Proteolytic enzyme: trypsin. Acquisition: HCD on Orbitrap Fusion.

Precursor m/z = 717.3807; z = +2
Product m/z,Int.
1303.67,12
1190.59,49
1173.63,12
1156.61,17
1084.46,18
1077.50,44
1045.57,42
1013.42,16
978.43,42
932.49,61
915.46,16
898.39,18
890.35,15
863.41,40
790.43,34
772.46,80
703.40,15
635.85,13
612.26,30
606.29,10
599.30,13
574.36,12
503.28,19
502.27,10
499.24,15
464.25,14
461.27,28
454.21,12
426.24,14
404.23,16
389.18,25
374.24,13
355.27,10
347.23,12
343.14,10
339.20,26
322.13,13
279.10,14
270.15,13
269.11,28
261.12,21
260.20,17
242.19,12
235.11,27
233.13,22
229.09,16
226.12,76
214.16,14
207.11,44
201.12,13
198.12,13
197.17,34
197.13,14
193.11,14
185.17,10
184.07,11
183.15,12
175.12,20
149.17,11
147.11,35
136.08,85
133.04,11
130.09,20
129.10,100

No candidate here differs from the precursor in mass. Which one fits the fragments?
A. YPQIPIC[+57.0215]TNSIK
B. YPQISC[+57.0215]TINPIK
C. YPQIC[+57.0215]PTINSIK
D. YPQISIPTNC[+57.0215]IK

C = YPQIC[+57.0215]PTINSIK.

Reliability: 99%
Labelled peaks: y1-H2O 129.10; y1-NH3 130.09; imm(C(cam)) 133.04; imm(Y) 136.08; y1 147.11; a2 233.13; y2 260.20; b2 261.12; int(PQI) 339.20; y3 347.23; b3 389.18; int(PTIN) 426.24; y4 461.27; int(PQIC[+57.0215]) 499.24; b4 502.27; y5 574.36; y11++ 635.85; y7 772.46; y8-NH3 915.46; y8 932.49; y9 1045.57; y10-NH3 1156.61; y10 1173.63
Another precursor seems to contribute: KIIVDTYGGYFR (2+, m/z 716.39): y1 175.12; b2 242.19; b3 355.27; y5 599.30; y7 863.41; y8 978.43; y9 1077.50; y10 1190.59; y11 1303.67